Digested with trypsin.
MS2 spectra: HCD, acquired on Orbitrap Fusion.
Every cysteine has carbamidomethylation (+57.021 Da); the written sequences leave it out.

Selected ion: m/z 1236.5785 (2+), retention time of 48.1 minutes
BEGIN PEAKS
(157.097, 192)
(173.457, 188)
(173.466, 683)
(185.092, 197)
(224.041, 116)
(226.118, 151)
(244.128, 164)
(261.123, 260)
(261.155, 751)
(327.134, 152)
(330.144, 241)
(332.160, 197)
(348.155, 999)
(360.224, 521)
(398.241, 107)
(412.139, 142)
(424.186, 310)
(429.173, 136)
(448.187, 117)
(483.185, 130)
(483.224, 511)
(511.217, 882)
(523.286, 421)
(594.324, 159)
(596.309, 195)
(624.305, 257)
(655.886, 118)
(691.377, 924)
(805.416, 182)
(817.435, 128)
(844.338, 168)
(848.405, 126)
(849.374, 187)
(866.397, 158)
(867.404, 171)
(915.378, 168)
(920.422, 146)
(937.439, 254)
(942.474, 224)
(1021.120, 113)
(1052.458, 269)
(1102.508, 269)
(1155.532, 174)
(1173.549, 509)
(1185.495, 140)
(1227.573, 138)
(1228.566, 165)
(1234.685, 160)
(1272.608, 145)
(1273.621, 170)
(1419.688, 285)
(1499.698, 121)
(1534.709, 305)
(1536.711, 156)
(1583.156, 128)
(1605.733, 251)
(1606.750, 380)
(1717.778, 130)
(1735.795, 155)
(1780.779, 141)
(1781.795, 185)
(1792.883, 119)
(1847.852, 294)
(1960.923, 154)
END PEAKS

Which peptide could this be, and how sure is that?
SPYYIDQADFVACHNPAYVNK
Confidence: 90%

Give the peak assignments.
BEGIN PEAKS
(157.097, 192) a2
(173.457, 188) ?
(173.466, 683) ?
(185.092, 197) b2
(224.041, 116) ?
(226.118, 151) ?
(244.128, 164) y2-NH3
(261.123, 260) PY internal
(261.155, 751) y2
(327.134, 152) YY internal
(330.144, 241) b3-H2O
(332.160, 197) PAY internal
(348.155, 999) b3
(360.224, 521) y3
(398.241, 107) ?
(412.139, 142) CHN internal
(424.186, 310) PYY internal
(429.173, 136) ?
(448.187, 117) ?
(483.185, 130) ?
(483.224, 511) a4
(511.217, 882) b4
(523.286, 421) y4
(594.324, 159) y5
(596.309, 195) a5
(624.305, 257) b5
(655.886, 118) ?
(691.377, 924) y6
(805.416, 182) y7
(817.435, 128) ?
(844.338, 168) ?
(848.405, 126) ?
(849.374, 187) b7-H2O
(866.397, 158) ?
(867.404, 171) ?
(915.378, 168) ?
(920.422, 146) b8-H2O
(937.439, 254) ?
(942.474, 224) y8
(1021.120, 113) ?
(1052.458, 269) ?
(1102.508, 269) y9
(1155.532, 174) ?
(1173.549, 509) y10
(1185.495, 140) ?
(1227.573, 138) ?
(1228.566, 165) ?
(1234.685, 160) ?
(1272.608, 145) y11
(1273.621, 170) y11 13C
(1419.688, 285) y12
(1499.698, 121) ?
(1534.709, 305) y13
(1536.711, 156) ?
(1583.156, 128) ?
(1605.733, 251) y14
(1606.750, 380) y14 13C
(1717.778, 130) ?
(1735.795, 155) ?
(1780.779, 141) ?
(1781.795, 185) ?
(1792.883, 119) ?
(1847.852, 294) ?
(1960.923, 154) ?
END PEAKS

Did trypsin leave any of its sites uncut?
Count: 0.

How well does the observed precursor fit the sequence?
The mass error is +8.4 ppm, as the calculated m/z is 1236.5681.

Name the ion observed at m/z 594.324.
Identity of m/z 594.324: y5 - the last 5 residues (AYVNK), charge 1+.